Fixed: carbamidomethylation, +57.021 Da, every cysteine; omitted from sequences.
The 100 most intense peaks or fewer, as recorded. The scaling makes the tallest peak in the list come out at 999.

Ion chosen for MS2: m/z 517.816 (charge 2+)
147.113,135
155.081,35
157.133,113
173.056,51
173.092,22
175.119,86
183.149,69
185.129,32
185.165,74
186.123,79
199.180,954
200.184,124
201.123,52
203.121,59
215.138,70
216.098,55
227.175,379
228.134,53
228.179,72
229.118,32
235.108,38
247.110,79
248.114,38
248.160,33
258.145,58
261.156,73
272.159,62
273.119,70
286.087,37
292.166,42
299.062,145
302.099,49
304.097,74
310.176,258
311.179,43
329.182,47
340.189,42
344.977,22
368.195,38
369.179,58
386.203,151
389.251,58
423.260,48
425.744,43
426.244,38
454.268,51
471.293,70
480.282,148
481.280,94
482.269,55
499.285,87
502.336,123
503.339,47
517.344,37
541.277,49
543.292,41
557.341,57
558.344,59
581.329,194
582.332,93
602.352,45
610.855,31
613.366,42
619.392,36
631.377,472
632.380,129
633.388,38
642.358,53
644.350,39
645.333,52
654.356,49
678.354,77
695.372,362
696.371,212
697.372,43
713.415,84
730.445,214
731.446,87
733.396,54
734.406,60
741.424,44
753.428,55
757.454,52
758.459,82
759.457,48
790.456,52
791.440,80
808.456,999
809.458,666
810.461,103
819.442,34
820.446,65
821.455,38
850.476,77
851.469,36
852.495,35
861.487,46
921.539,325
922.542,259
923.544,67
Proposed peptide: ILLNTGLYK, likely; alternatively ILINTGLYK, unlikely
Precursor neutral mass: 1033.617 Da
Annotated peaks for the leading candidate: 147.113 [y1], 199.180 [a2], 200.184 [a2 isotope], 216.098 [NT internal], 227.175 [b2], 228.134 [LN internal], 228.179 [b2 isotope], 272.159 [TGL internal], 273.119 [NTG internal], 292.166 [y2-H2O], 310.176 [y2], 311.179 [y2 isotope], 329.182 [LNT internal], 386.203 [LNTG internal], 423.260 [y3], 480.282 [y4], 481.280 [y4 isotope], 581.329 [y5], 582.332 [y5 isotope], 695.372 [y6], 696.371 [y6 isotope], 697.372 [y6 2nd isotope], 808.456 [y7], 809.458 [y7 isotope], 810.461 [y7 2nd isotope], 921.539 [y8], 922.542 [y8 isotope], 923.544 [y8 2nd isotope]

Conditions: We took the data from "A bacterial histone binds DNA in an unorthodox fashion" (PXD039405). The protease used was trypsin. Spectra were acquired by HCD fragmentation.